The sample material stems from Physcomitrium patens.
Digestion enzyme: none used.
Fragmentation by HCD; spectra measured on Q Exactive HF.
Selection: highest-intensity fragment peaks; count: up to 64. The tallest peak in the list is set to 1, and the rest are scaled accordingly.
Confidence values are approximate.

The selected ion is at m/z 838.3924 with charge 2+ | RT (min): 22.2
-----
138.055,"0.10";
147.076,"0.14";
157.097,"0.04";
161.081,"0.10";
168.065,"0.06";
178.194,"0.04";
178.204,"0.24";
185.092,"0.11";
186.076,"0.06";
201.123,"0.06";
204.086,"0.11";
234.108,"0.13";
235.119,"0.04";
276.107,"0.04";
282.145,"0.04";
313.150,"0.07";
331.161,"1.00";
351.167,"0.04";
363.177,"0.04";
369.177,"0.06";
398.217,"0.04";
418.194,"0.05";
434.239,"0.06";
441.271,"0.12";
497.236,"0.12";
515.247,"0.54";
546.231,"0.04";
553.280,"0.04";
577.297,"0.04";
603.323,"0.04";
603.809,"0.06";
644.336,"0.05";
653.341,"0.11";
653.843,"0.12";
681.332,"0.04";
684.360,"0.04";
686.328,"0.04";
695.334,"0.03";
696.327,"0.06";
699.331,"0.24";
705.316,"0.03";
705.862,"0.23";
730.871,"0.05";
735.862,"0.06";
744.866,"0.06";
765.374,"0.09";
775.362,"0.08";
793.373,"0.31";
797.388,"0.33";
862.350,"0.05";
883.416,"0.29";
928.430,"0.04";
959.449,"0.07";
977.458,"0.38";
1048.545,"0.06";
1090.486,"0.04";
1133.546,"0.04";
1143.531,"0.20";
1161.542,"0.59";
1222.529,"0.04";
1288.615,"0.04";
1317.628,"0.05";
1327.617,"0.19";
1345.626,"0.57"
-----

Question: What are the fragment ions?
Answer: 147.076: y1 +Q, 234.108: y2 +S, 331.161: y3 +P, 418.194: y4 +S, 515.247: y5 +P, 699.331: y7 +PS, 883.416: y9 +PS, 282.145: b3 +PPS, 577.297: b6 +PPT, 793.373: b8 +SE, 977.458: b10 +PS, 1161.542: b12 +PS, 1345.626: b14 +PS, 313.150: y3-H2O, 497.236: y5-H2O, 775.362: b8-H2O, 959.449: b10-H2O, 1143.531: b12-H2O, 1327.617: b14-H2O, 765.374: a8, 1133.546: a12, 1317.628: a14, 157.097: internal-PS-CO, 185.092: internal-PS, 369.177: internal-PSPS

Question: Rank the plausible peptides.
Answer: PPSPPTSEPSPSPSPSQ (0.99)